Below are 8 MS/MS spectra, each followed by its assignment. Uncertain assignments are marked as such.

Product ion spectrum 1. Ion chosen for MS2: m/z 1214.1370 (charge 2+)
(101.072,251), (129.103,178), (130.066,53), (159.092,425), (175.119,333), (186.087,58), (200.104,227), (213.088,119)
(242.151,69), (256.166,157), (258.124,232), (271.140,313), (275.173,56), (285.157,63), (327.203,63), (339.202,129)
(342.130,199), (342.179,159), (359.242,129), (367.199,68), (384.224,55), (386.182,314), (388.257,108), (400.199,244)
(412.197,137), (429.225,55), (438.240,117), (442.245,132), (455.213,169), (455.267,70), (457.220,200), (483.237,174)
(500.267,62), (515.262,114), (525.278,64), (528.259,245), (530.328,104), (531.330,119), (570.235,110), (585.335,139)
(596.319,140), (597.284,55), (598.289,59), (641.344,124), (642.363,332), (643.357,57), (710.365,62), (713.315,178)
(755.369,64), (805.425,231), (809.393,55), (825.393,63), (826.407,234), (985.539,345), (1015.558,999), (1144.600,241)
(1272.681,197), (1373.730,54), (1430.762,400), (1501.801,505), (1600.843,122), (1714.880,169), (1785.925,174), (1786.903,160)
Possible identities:
1. WAQAALANVAGTKEPIYGPEAIR selected as M+1 (confidence 0.95)
2. WAQAALAN[Deamidated]VAGTKEPIYGPEAIR (confidence 0.05)
Theoretical neutral mass: 2425.2754 Da; Matched intensity: 69%; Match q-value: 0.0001; Source protein: Ceramide-binding protein svf-1 (svf-1, Q7RX39)
Fragment assignments, assuming the first:
(101.072,251) immonium Q, (129.103,178) none, (130.066,53) none, (159.092,425) immonium W, (175.119,333) y(1), (186.087,58) AN internal, (200.104,227) AQ internal, (213.088,119) none
(242.151,69) none, (256.166,157) AAL internal, (258.124,232) b(2), (271.140,313) AQA internal, (275.173,56) none, (285.157,63) ANV internal, (327.203,63) AALA internal, (339.202,129) none
(342.130,199) none, (342.179,159) AQAA internal, (359.242,129) y(3), (367.199,68) none, (384.224,55) QAAL internal, (386.182,314) b(3), (388.257,108) none, (400.199,244) none
(412.197,137) none, (429.225,55) a(4), (438.240,117) none, (442.245,132) none, (455.213,169) none, (455.267,70) none, (457.220,200) b(4), (483.237,174) none
(500.267,62) none, (515.262,114) none, (525.278,64) none, (528.259,245) b(5), (530.328,104) none, (531.330,119) none, (570.235,110) none, (585.335,139) y(5)
(596.319,140) none, (597.284,55) none, (598.289,59) none, (641.344,124) b(6), (642.363,332) y(6), (643.357,57) none, (710.365,62) none, (713.315,178) none
(755.369,64) none, (805.425,231) y(7), (809.393,55) b(8)-17, (825.393,63) none, (826.407,234) b(8), (985.539,345) y(19)^2+, (1015.558,999) y(9), (1144.600,241) y(10)
(1272.681,197) y(11), (1373.730,54) y(12), (1430.762,400) y(13), (1501.801,505) y(14), (1600.843,122) y(15), (1714.880,169) y(16), (1785.925,174) y(17), (1786.903,160) none

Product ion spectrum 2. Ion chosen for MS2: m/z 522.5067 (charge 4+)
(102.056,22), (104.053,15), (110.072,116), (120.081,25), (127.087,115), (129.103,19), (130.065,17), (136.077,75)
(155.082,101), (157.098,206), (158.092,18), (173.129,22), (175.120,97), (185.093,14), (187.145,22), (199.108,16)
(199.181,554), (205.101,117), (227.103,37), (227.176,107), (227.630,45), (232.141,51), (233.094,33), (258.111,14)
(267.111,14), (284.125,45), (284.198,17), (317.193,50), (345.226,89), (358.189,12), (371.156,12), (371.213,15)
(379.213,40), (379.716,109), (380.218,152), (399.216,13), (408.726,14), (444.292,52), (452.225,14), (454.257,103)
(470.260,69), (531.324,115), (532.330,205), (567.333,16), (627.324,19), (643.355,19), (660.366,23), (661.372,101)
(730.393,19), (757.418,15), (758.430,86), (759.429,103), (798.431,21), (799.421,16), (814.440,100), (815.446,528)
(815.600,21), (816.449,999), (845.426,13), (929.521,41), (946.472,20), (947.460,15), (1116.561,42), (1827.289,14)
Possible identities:
1. TMETLQEHGITDYIHAAR selected as M+1 (confidence 0.98)
Theoretical neutral mass: 2084.9949 Da; Matched intensity: 16%; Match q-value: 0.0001; Source protein: Phosphotyrosine protein phosphatase (NCU09841, Q7S0H0)
Fragment assignments:
(102.056,22) immonium E, (104.053,15) immonium M, (110.072,116) immonium H, (120.081,25) none, (127.087,115) none, (129.103,19) none, (130.065,17) none, (136.077,75) immonium Y
(155.082,101) none, (157.098,206) none, (158.092,18) y(1)-17, (173.129,22) none, (175.120,97) y(1), (185.093,14) none, (187.145,22) none, (199.108,16) none
(199.181,554) none, (205.101,117) a(2), (227.103,37) none, (227.176,107) none, (227.630,45) y(4)^2+, (232.141,51) none, (233.094,33) b(2), (258.111,14) none
(267.111,14) none, (284.125,45) none, (284.198,17) none, (317.193,50) y(3), (345.226,89) none, (358.189,12) none, (371.156,12) none, (371.213,15) none
(379.213,40) none, (379.716,109) none, (380.218,152) none, (399.216,13) none, (408.726,14) none, (444.292,52) none, (452.225,14) none, (454.257,103) y(4)
(470.260,69) none, (531.324,115) none, (532.330,205) none, (567.333,16) y(5), (627.324,19) y(11)^2+, (643.355,19) none, (660.366,23) none, (661.372,101) none
(730.393,19) y(6), (757.418,15) none, (758.430,86) none, (759.429,103) none, (798.431,21) none, (799.421,16) none, (814.440,100) none, (815.446,528) none
(815.600,21) none, (816.449,999) none, (845.426,13) y(7), (929.521,41) none, (946.472,20) y(8), (947.460,15) b(17)-18^2+, (1116.561,42) y(10), (1827.289,14) none

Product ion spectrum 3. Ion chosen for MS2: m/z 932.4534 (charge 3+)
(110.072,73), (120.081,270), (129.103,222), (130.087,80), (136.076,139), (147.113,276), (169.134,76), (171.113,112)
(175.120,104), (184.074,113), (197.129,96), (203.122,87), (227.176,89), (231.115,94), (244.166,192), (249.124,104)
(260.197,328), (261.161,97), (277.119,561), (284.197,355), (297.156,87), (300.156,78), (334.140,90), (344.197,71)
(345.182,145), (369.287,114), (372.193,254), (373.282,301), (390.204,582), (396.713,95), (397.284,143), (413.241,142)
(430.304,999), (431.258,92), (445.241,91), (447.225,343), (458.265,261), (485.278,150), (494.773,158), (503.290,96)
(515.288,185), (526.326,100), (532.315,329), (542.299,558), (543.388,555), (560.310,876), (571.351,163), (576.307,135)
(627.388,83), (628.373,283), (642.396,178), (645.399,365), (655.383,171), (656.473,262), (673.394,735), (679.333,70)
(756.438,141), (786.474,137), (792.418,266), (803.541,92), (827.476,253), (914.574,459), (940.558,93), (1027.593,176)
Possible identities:
1. VMPDDNSC[Carbamidomethyl]MFTAVGGALSIANPSAVLR selected as M+2 (confidence 0.85)
Theoretical neutral mass: 2792.3296 Da; Matched intensity: 10%; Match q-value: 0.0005; Source protein: Ubiquitin thioesterase OTU (NCU02353, V5IML0)
Fragment assignments:
(110.072,73) none, (120.081,270) immonium F, (129.103,222) none, (130.087,80) none, (136.076,139) none, (147.113,276) none, (169.134,76) none, (171.113,112) none
(175.120,104) y(1), (184.074,113) none, (197.129,96) none, (203.122,87) a(2), (227.176,89) none, (231.115,94) b(2), (244.166,192) none, (249.124,104) none
(260.197,328) none, (261.161,97) none, (277.119,561) none, (284.197,355) none, (297.156,87) none, (300.156,78) none, (334.140,90) none, (344.197,71) none
(345.182,145) none, (369.287,114) none, (372.193,254) none, (373.282,301) none, (390.204,582) none, (396.713,95) none, (397.284,143) none, (413.241,142) none
(430.304,999) none, (431.258,92) none, (445.241,91) none, (447.225,343) none, (458.265,261) none, (485.278,150) none, (494.773,158) none, (503.290,96) none
(515.288,185) none, (526.326,100) none, (532.315,329) none, (542.299,558) none, (543.388,555) none, (560.310,876) none, (571.351,163) none, (576.307,135) none
(627.388,83) none, (628.373,283) none, (642.396,178) y(6), (645.399,365) none, (655.383,171) none, (656.473,262) none, (673.394,735) none, (679.333,70) none
(756.438,141) y(7), (786.474,137) none, (792.418,266) none, (803.541,92) none, (827.476,253) y(8), (914.574,459) none, (940.558,93) y(9), (1027.593,176) y(10)

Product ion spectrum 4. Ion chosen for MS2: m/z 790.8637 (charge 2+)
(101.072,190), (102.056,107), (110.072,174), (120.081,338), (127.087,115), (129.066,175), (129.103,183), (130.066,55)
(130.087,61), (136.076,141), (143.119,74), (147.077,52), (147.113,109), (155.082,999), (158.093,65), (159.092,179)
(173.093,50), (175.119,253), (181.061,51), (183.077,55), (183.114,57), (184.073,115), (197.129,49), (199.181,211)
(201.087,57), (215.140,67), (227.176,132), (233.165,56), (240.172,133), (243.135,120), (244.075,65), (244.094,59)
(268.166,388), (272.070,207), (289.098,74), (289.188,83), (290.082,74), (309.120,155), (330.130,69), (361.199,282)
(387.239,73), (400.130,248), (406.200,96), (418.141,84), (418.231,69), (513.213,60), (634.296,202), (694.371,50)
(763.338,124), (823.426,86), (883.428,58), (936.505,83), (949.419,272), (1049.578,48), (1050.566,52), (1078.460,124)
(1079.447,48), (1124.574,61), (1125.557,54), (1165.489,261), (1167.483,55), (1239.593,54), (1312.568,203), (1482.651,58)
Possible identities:
1. PGIFSEWESGEWR selected as M+1 (confidence 0.99)
Theoretical neutral mass: 1578.7103 Da; Matched intensity: 48%; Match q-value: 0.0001; Source protein: Uncharacterized protein (NCU09504, U9W2T6)
Fragment assignments:
(101.072,190) none, (102.056,107) immonium E, (110.072,174) none, (120.081,338) immonium F, (127.087,115) a(2), (129.066,175) none, (129.103,183) none, (130.066,55) none
(130.087,61) none, (136.076,141) none, (143.119,74) none, (147.077,52) none, (147.113,109) none, (155.082,999) b(2), (158.093,65) y(1)-17, (159.092,179) immonium W
(173.093,50) none, (175.119,253) y(1), (181.061,51) none, (183.077,55) none, (183.114,57) none, (184.073,115) none, (197.129,49) none, (199.181,211) none
(201.087,57) none, (215.140,67) none, (227.176,132) none, (233.165,56) none, (240.172,133) a(3), (243.135,120) none, (244.075,65) none, (244.094,59) none
(268.166,388) b(3), (272.070,207) none, (289.098,74) none, (289.188,83) none, (290.082,74) none, (309.120,155) none, (330.130,69) none, (361.199,282) y(2)
(387.239,73) none, (400.130,248) none, (406.200,96) none, (418.141,84) none, (418.231,69) none, (513.213,60) none, (634.296,202) y(5), (694.371,50) none
(763.338,124) y(6), (823.426,86) none, (883.428,58) none, (936.505,83) none, (949.419,272) y(7), (1049.578,48) none, (1050.566,52) none, (1078.460,124) y(8)
(1079.447,48) none, (1124.574,61) none, (1125.557,54) none, (1165.489,261) y(9), (1167.483,55) none, (1239.593,54) none, (1312.568,203) y(10), (1482.651,58) none

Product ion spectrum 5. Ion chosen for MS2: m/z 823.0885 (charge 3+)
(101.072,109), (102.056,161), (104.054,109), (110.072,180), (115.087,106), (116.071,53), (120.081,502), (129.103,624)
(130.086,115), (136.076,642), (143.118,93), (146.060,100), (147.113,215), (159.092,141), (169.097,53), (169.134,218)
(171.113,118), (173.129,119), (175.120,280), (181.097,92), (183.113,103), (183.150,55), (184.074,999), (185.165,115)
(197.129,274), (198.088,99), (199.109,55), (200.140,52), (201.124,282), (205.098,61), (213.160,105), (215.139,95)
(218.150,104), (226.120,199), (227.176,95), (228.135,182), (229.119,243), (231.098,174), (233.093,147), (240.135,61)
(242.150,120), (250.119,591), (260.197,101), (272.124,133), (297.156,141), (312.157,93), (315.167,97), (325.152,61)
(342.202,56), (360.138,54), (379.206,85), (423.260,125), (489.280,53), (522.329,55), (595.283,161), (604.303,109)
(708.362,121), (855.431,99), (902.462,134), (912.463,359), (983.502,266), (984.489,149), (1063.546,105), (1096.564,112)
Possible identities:
1. GDIKEE[Methyl]QVTEEVLAGFLSEFGR (confidence 0.10)
2. GDIKE[Methyl]EQVTEEVLAGFLSEFGR (confidence 0.10)
3. GDIKEEQVTE[Methyl]EVLAGFLSEFGR (confidence 0.10)
4. GDIKEEQVTEE[Methyl]VLAGFLSEFGR (confidence 0.10)
Fragment assignments, assuming the first:
(101.072,109) immonium Q, (102.056,161) immonium E, (104.054,109) none, (110.072,180) none, (115.087,106) none, (116.071,53) none, (120.081,502) immonium F, (129.103,624) none
(130.086,115) none, (136.076,642) none, (143.118,93) none, (146.060,100) none, (147.113,215) none, (159.092,141) none, (169.097,53) none, (169.134,218) none
(171.113,118) none, (173.129,119) none, (175.120,280) y(1), (181.097,92) none, (183.113,103) none, (183.150,55) none, (184.074,999) none, (185.165,115) none
(197.129,274) none, (198.088,99) none, (199.109,55) b(4)-17^2+, (200.140,52) none, (201.124,282) none, (205.098,61) none, (213.160,105) none, (215.139,95) none
(218.150,104) none, (226.120,199) none, (227.176,95) none, (228.135,182) none, (229.119,243) none, (231.098,174) none, (233.093,147) none, (240.135,61) none
(242.150,120) none, (250.119,591) none, (260.197,101) none, (272.124,133) none, (297.156,141) none, (312.157,93) none, (315.167,97) none, (325.152,61) none
(342.202,56) none, (360.138,54) none, (379.206,85) y(3), (423.260,125) none, (489.280,53) none, (522.329,55) none, (595.283,161) y(5), (604.303,109) none
(708.362,121) y(6), (855.431,99) y(7), (902.462,134) none, (912.463,359) y(8), (983.502,266) y(9), (984.489,149) none, (1063.546,105) none, (1096.564,112) y(10)

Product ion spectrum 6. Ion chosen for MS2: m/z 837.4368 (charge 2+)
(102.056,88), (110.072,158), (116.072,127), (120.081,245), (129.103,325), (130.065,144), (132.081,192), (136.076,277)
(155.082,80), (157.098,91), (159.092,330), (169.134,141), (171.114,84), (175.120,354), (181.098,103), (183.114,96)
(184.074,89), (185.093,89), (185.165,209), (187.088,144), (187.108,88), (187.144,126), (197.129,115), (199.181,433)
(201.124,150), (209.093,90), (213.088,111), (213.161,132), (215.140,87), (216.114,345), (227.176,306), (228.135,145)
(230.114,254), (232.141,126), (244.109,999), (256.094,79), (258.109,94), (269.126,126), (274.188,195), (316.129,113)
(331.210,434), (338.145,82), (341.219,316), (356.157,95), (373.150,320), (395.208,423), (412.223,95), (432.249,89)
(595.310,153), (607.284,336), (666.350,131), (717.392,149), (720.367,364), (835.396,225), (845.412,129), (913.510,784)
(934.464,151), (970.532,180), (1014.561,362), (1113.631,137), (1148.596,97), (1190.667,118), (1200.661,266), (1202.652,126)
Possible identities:
1. GWEVSVTPVGLTDVGR selected as M+2 (confidence 0.99)
Theoretical neutral mass: 1670.8628 Da; Matched intensity: 36%; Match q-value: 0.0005; Source protein: GMP synthase (NCU06311, Q7SAC0)
Fragment assignments:
(102.056,88) immonium E, (110.072,158) none, (116.072,127) none, (120.081,245) none, (129.103,325) none, (130.065,144) none, (132.081,192) none, (136.076,277) none
(155.082,80) none, (157.098,91) none, (159.092,330) immonium W, (169.134,141) none, (171.114,84) none, (175.120,354) y(1), (181.098,103) none, (183.114,96) none
(184.074,89) none, (185.093,89) none, (185.165,209) none, (187.088,144) none, (187.108,88) none, (187.144,126) none, (197.129,115) none, (199.181,433) none
(201.124,150) none, (209.093,90) none, (213.088,111) none, (213.161,132) none, (215.140,87) none, (216.114,345) a(2), (227.176,306) none, (228.135,145) none
(230.114,254) none, (232.141,126) y(2), (244.109,999) b(2), (256.094,79) none, (258.109,94) none, (269.126,126) none, (274.188,195) none, (316.129,113) none
(331.210,434) y(3), (338.145,82) none, (341.219,316) none, (356.157,95) none, (373.150,320) b(3), (395.208,423) none, (412.223,95) none, (432.249,89) none
(595.310,153) none, (607.284,336) none, (666.350,131) none, (717.392,149) y(7), (720.367,364) none, (835.396,225) none, (845.412,129) none, (913.510,784) y(9)
(934.464,151) none, (970.532,180) none, (1014.561,362) y(10), (1113.631,137) y(11), (1148.596,97) none, (1190.667,118) none, (1200.661,266) y(12), (1202.652,126) none

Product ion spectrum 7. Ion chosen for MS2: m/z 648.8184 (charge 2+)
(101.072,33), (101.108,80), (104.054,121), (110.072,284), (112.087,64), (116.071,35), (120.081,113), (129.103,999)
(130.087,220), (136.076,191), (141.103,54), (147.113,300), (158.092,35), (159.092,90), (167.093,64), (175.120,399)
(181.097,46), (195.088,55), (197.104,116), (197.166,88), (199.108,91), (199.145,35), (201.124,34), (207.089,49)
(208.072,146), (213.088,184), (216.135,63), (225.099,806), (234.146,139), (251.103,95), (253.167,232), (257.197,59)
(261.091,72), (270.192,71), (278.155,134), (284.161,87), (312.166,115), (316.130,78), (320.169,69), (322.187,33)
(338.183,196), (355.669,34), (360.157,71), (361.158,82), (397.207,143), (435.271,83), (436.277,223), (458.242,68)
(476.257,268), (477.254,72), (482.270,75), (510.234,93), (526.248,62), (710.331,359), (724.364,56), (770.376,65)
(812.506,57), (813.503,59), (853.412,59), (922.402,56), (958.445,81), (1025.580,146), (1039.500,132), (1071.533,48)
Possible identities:
1. SHLSTIMEYSK selected as M+1 (confidence 0.99)
Theoretical neutral mass: 1294.6227 Da; Matched intensity: 48%; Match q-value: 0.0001; Source protein: Spo76 protein (NCU00424, Q7RVP8)
Fragment assignments:
(101.072,33) none, (101.108,80) immonium K, (104.054,121) immonium M, (110.072,284) immonium H, (112.087,64) none, (116.071,35) none, (120.081,113) none, (129.103,999) y(1)-18
(130.087,220) y(1)-17, (136.076,191) immonium Y, (141.103,54) none, (147.113,300) y(1), (158.092,35) none, (159.092,90) none, (167.093,64) none, (175.120,399) none
(181.097,46) none, (195.088,55) none, (197.104,116) a(2), (197.166,88) none, (199.108,91) none, (199.145,35) none, (201.124,34) none, (207.089,49) b(2)-18
(208.072,146) none, (213.088,184) none, (216.135,63) y(2)-18, (225.099,806) b(2), (234.146,139) y(2), (251.103,95) none, (253.167,232) none, (257.197,59) none
(261.091,72) none, (270.192,71) none, (278.155,134) none, (284.161,87) none, (312.166,115) none, (316.130,78) none, (320.169,69) b(3)-18, (322.187,33) none
(338.183,196) b(3), (355.669,34) none, (360.157,71) none, (361.158,82) none, (397.207,143) y(3), (435.271,83) none, (436.277,223) none, (458.242,68) none
(476.257,268) none, (477.254,72) none, (482.270,75) none, (510.234,93) none, (526.248,62) y(4), (710.331,359) none, (724.364,56) none, (770.376,65) b(7)
(812.506,57) none, (813.503,59) none, (853.412,59) y(7)-18, (922.402,56) none, (958.445,81) y(8), (1025.580,146) none, (1039.500,132) none, (1071.533,48) y(9)

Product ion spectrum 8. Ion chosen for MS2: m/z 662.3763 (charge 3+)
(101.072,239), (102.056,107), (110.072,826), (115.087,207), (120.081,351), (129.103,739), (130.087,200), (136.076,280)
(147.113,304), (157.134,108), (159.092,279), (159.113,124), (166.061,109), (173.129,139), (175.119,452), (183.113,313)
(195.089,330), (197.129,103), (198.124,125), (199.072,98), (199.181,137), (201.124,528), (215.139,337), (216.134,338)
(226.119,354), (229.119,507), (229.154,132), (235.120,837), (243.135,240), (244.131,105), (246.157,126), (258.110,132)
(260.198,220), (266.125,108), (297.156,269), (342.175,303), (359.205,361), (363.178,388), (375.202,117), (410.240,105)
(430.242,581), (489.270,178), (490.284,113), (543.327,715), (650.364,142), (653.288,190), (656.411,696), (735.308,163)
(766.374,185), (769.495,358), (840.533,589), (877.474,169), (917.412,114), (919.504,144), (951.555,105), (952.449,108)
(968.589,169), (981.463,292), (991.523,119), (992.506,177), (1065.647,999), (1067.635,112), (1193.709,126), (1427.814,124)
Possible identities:
1. IDLSKPHQPQALLLAPSR selected as M+1 (confidence 0.85)
Theoretical neutral mass: 1983.1265 Da; Matched intensity: 58%; Source protein: ATP-dependent RNA helicase dbp-5 (dbp-5, Q8X0X2)
Fragment assignments:
(101.072,239) immonium Q, (102.056,107) none, (110.072,826) immonium H, (115.087,207) none, (120.081,351) none, (129.103,739) none, (130.087,200) none, (136.076,280) none
(147.113,304) none, (157.134,108) none, (159.092,279) none, (159.113,124) none, (166.061,109) none, (173.129,139) none, (175.119,452) y(1), (183.113,313) none
(195.089,330) none, (197.129,103) none, (198.124,125) QP-28 internal, (199.072,98) none, (199.181,137) none, (201.124,528) a(2), (215.139,337) none, (216.134,338) SK internal
(226.119,354) QP internal, (229.119,507) b(2), (229.154,132) none, (235.120,837) PH internal, (243.135,240) none, (244.131,105) none, (246.157,126) none, (258.110,132) none
(260.198,220) none, (266.125,108) HQ internal, (297.156,269) PQA internal, (342.175,303) y(3)-17, (359.205,361) y(3), (363.178,388) PHQ internal, (375.202,117) none, (410.240,105) PQAL internal
(430.242,581) y(4), (489.270,178) none, (490.284,113) none, (543.327,715) y(5), (650.364,142) none, (653.288,190) none, (656.411,696) y(6), (735.308,163) none
(766.374,185) none, (769.495,358) y(7), (840.533,589) y(8), (877.474,169) none, (917.412,114) none, (919.504,144) b(8), (951.555,105) none, (952.449,108) none
(968.589,169) y(9), (981.463,292) none, (991.523,119) none, (992.506,177) none, (1065.647,999) y(10), (1067.635,112) none, (1193.709,126) y(11), (1427.814,124) y(13)

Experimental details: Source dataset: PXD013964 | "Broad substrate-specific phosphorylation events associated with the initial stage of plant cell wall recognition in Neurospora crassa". Sample source (organism): Neurospora crassa. Experimental condition: strain: FGSC 2489; genotype: wild type; medium: Vogel's salts, pre-grown on 2% sucrose; treatment: cellobiose; dose: 0.5%; time: 2 minute. Peptides were generated by digestion with trypsin. Measured on Q Exactive.